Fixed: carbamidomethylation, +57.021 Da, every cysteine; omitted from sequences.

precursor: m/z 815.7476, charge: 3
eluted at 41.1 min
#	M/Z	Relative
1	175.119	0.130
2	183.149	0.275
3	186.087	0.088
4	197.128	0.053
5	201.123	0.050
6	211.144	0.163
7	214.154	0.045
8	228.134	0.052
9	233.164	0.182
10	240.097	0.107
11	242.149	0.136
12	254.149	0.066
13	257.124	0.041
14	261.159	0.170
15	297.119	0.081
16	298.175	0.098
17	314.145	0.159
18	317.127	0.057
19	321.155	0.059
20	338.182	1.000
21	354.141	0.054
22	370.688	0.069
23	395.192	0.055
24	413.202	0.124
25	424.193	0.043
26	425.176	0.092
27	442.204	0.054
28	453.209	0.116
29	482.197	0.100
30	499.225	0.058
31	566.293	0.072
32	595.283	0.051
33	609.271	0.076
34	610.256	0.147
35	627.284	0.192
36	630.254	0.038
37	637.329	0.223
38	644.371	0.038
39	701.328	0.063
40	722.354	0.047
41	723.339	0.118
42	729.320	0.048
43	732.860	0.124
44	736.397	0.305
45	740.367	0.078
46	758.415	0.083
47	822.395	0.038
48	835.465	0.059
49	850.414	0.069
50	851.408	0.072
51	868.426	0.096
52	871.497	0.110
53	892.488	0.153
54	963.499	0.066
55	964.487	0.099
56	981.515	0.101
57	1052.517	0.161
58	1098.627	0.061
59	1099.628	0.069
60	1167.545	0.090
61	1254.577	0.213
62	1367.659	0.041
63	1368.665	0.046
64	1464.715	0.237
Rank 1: QQGQGQIQLPLSDCGVVALDYR 99%
Modifications: only the fixed ones
Formula: C104H169N31O35S
Monoisotopic mass: 2444.2118 Da
Precursor error: +3.7 ppm
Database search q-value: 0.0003
Stretches of unproven order: none
Fragment assignments: 175.119 [y1]; 338.182 [y2]; 453.209 [y3]; 566.293 [y4]; 637.329 [y5]; 736.397 [y6]; 835.465 [y7]; 892.488 [y8]; 1052.517 [y9]; 1167.545 [y10]; 1254.577 [y11]; 1367.659 [y12]; 1464.715 [y13]; 732.860 [y13²⁺]; 257.124 [b2]; 314.145 [b3]; 442.204 [b4]; 499.225 [b5]; 627.284 [b6]; 740.367 [b7]; 868.426 [b8]; 981.515 [b9]; 321.155 [y2-NH3]; 240.097 [b2-NH3]; 297.119 [b3-NH3]; 424.193 [b4-H2O]; 425.176 [b4-NH3]; 482.197 [b5-NH3]; 609.271 [b6-H2O]; 610.256 [b6-NH3]; 722.354 [b7-H2O]; 723.339 [b7-NH3]; 850.414 [b8-H2O]; 851.408 [b8-NH3]; 963.499 [b9-H2O]; 964.487 [b9-NH3]; 183.149 [int. LP-CO]; 186.087 [int. QG]; 201.123 [int. LS]; 211.144 [int. LP]; 214.154 [int. QI-CO]; 242.149 [int. QI]; 298.175 [int. PLS]; 317.127 [int. CGV]; 413.202 [int. PLSD]; 630.254 [int. PLSDCG]; 1368.665 [y12 iso1]

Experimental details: The peptides result from digestion with trypsin. Fragment spectra were generated by HCD and measured on Q Exactive.